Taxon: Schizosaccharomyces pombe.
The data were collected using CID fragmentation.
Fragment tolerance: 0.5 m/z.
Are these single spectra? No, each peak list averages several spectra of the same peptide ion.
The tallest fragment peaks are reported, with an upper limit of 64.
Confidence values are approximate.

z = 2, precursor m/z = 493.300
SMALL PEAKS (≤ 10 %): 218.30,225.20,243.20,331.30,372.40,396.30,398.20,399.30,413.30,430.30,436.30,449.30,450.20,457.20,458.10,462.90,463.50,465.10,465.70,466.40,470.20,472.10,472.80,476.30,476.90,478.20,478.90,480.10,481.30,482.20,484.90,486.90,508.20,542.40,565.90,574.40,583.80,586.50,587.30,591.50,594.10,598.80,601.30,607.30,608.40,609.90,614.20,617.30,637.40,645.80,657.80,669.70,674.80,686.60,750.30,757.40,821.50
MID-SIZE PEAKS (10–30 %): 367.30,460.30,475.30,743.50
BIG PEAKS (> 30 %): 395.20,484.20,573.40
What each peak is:
218.30 → y2
331.30 → y3
395.20 → b4-18
396.30 → b4-18+i
413.30 → b4
460.30 → y4
484.20 → prec-18^2
573.40 → y5
574.40 → y5+i
637.40 → b6-18
686.60 → y6
743.50 → y7
821.50 → b8-18
Sequence: ELGILEIAK - 99%
Mods: none
Elemental formula: C45H80N10O14
Monoisotopic mass: 984.5855 Da
Matched intensity: 57%
From protein: Uncharacterized mitochondrial carrier C4G8.08 (SPAC4G8.08, Q09834)
Protein positions: 221-229
Species: Schizosaccharomyces pombe